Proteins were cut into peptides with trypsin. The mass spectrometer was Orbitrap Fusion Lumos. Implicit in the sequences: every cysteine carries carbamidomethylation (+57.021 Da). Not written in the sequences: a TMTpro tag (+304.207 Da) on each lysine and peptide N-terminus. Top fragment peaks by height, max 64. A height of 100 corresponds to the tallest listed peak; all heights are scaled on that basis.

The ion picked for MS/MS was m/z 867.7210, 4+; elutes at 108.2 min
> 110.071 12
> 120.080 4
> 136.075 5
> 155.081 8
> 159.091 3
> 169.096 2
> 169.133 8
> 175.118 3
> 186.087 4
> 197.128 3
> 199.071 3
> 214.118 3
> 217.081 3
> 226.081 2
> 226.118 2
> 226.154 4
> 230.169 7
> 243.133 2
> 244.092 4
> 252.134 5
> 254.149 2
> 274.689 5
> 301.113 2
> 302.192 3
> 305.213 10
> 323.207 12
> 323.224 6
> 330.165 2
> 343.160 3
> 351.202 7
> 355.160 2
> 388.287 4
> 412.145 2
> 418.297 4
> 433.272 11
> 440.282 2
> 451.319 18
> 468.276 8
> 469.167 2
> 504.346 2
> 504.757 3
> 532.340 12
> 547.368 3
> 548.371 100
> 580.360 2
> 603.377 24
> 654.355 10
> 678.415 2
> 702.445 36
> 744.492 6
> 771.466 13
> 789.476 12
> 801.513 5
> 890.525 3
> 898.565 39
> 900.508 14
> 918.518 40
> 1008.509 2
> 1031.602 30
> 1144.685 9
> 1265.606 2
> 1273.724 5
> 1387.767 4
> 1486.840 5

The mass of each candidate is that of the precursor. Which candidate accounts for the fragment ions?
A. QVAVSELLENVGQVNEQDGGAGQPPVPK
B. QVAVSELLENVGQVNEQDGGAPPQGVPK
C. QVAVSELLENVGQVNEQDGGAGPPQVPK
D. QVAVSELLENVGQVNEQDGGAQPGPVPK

(D)

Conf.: almost certain, 99%
Peak identities: 155.081 = internal-PG | 169.133 = internal-PV-CO | 186.087 = internal-GQ | 197.128 = internal-PV | 199.071 = internal-SE-H2O | 214.118 = internal-NV | 217.081 = internal-SE | 226.081 = internal-EN-H2O | 226.118 = internal-QP | 243.133 = internal-EL | 244.092 = internal-EN | 252.134 = internal-PGP | 254.149 = internal-GPV | 274.689 = y(2)++ | 301.113 = internal-QDG | 305.213 = tag ion | 330.165 = internal-SEL | 343.160 = internal-ENV | 351.202 = internal-PGPV | 433.272 = b(1) | 451.319 = y(1) | 504.346 = a(2) | 532.340 = b(2) | 548.371 = y(2) | 603.377 = b(3) | 702.445 = b(4) | 744.492 = y(4) | 771.466 = b(5)-H2O | 789.476 = b(5) | 801.513 = y(5) | 890.525 = a(6) | 898.565 = y(6) | 900.508 = b(6)-H2O | 918.518 = b(6) | 1031.602 = b(7) | 1144.685 = b(8) | 1273.724 = b(9) | 1387.767 = b(10) | 1486.840 = b(11)